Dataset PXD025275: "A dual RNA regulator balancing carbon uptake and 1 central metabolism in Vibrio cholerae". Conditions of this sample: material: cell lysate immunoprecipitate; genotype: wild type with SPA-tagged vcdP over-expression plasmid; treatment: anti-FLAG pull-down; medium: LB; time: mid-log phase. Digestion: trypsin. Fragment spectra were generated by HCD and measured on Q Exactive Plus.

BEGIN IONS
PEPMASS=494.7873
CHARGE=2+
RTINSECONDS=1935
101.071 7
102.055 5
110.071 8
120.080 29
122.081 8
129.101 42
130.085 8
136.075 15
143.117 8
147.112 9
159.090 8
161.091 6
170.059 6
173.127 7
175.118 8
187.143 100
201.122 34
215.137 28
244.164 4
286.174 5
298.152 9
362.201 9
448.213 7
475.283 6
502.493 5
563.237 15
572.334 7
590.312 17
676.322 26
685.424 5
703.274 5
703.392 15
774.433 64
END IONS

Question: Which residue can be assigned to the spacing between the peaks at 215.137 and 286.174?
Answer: Peak-to-peak difference 71.037; matches alanine (A), residue mass 71.037.

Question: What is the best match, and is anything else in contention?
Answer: TLAIDIGGTK (prob. 0.99)

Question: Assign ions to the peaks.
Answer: y1 147.112, y4 362.201, y5 475.283, y6 590.312, y7 703.392, y8 774.433, b2 215.137, b3 286.174, y1-H2O 129.101, y1-NH3 130.085, a2 187.143

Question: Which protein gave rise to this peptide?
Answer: N-acetylmannosamine kinase (nanK, Q9KR61), residues 3 to 12.